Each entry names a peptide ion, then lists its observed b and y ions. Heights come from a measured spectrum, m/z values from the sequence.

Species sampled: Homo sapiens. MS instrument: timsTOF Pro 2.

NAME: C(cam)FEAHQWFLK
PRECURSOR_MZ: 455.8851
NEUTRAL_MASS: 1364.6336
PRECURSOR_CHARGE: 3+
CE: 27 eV
         m/z    Intensity        label
--------------------------------------
     407.265         5405          y_3
     429.735         8578        y_6^2
     465.253         6889        y_7^2
     508.186         3039          b_4
     529.775         9999        y_8^2
     593.345         6757          y_4
     603.309         6147        y_9^2
     645.245         5068          b_5
     721.403         5673          y_5
     773.304         8173          b_6
     858.462         6552          y_6
     929.499         4797          y_7
     959.383         2297          b_7
    1106.451         2771          b_8

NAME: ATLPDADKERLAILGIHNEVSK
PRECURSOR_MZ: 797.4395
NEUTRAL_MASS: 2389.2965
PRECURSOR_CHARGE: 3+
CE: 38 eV
         m/z    Intensity        label
--------------------------------------
     333.213         6596          y_3
     462.256         6869          y_4
     498.256         5102          b_5
     549.283         4829       b_10^2
     569.293         3332          b_6
     576.299         6327          y_5
     641.344         5986       b_12^2
     697.886         6733       b_13^2
     713.358         3606          y_6
     725.430         5307       y_13^2
     754.428         9999       b_14^2
     789.952         8637       y_14^2
     826.442         8368          y_7
     883.463         3674          y_8
     947.031         5307       y_17^2
     996.547         4082          y_9
    1053.071         7348       y_19^2
    1109.613         4150       y_20^2
    1109.631         6869         y_10

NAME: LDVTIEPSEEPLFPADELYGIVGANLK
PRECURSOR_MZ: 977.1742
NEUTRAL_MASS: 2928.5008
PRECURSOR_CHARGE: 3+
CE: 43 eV
         m/z    Intensity        label
--------------------------------------
     229.118         9766          b_2
     328.187         7345          b_3
     374.240         6800          y_3
     429.234         9999          b_4
     445.277         6096          y_4
     467.771         1875        y_9^2
     502.298         7112          y_5
     524.313         2579       y_10^2
     671.361         3281          b_6
     681.867         8595       y_13^2
     730.393         2187       y_14^2
     768.414         3906          b_7
     771.472         3985          y_8
     803.927         6562       y_15^2
     855.446         4531          b_8
     860.469         8437       y_16^2
     908.996         9062       y_17^2
     934.536         5937          y_9
     973.517         8908       y_18^2
     984.488         1797          b_9
    1113.531          937         b_10
    1130.081         7970       y_21^2
    1194.602         9062       y_22^2
    1291.689         5158         y_12
    1323.668         5624         b_12
    1459.779          781         y_14
    1470.736         5704         b_13

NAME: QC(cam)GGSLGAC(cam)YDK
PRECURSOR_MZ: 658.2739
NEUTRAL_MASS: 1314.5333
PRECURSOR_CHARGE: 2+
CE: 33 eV
         m/z    Intensity        label
--------------------------------------
     289.096         7572          b_2
     346.118         9999          b_3
     585.234         9027          y_4
     656.271         9418          y_5
     713.292         9027          y_6
     826.376         6894          y_7
     970.430         3979          y_9
    1187.482         6894         y_11

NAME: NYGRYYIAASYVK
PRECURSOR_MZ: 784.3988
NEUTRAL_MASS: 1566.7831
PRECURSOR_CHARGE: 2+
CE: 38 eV
         m/z    Intensity        label
--------------------------------------
     409.245         3332          y_3
     654.299         4074          b_5
     751.435         9999          y_7
     914.498         4907          y_8
     930.447         6020          b_7
    1072.521         5556          b_9
    1077.562         5463          y_9
    1159.553         8793         b_10
    1322.616         5649         b_11
    1421.685         3332         b_12

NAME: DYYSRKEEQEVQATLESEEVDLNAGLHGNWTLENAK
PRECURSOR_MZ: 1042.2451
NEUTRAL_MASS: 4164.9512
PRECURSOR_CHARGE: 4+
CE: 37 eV
         m/z    Intensity        label
--------------------------------------
     685.294         4172          b_5
     714.326         3669       b_11^2
     762.881         5971       y_14^2
     813.873         8417       b_13^2
     864.397         7338       b_14^2
     920.939         9999       b_15^2
     942.432         6401          b_7
     985.461         7050       b_16^2
     990.992         5756       y_18^2
    1032.511         8705          y_9
    1055.514         9857       y_19^2